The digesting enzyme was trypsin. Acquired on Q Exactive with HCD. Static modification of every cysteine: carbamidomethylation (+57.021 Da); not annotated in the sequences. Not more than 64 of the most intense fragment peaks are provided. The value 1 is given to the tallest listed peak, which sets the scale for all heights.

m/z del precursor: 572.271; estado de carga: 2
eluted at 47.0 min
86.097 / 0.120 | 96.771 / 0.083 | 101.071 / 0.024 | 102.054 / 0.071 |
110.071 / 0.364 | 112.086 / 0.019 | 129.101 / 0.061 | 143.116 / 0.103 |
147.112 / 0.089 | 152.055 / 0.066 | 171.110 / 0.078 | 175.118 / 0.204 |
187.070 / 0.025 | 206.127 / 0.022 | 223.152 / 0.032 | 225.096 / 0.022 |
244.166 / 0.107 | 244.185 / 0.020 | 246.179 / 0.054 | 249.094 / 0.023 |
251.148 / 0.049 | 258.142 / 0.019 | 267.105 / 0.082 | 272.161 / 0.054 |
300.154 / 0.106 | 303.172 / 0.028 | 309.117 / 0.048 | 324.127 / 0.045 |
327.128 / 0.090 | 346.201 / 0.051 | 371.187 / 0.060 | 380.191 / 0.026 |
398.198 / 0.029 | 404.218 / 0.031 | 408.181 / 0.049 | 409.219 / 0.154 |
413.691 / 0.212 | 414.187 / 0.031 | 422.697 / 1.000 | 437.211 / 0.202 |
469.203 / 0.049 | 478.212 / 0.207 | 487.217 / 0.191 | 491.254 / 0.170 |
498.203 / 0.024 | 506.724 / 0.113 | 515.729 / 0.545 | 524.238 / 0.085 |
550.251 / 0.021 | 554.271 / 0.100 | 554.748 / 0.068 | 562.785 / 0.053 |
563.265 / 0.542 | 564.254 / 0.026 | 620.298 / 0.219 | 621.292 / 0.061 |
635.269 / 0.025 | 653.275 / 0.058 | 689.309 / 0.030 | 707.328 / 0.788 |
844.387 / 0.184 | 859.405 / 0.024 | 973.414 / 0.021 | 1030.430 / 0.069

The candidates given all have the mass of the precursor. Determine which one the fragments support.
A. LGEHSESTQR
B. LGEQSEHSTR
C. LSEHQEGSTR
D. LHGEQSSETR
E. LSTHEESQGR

Candidate A.

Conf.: firm, 99%
Identified fragments: 86.097 imm. L/I, 101.071 imm. Q, 102.054 imm. E, 110.071 imm. H, 112.086 imm. R-NH3, 143.116 a_2, 171.110 b_2, 175.118 y_1, 187.070 int. GE, 225.096 int. HS, 249.094 int. EH-H2O, 267.105 int. EH, 272.161 a_3, 300.154 b_3, 303.172 y_2, 324.127 int. GEH, 404.218 y_3, 409.219 a_4, 413.691 y_7-H2O++, 414.187 y_7-NH3++, 422.697 y_7++, 437.211 b_4, 478.212 y_8-H2O++, 487.217 y_8++, 491.254 y_4, 506.724 y_9-H2O++, 515.729 y_9++, 524.238 b_5, 563.265 precursor-H2O++, 620.298 y_5, 635.269 b_6-H2O, 689.309 y_6-H2O, 707.328 y_6, 844.387 y_7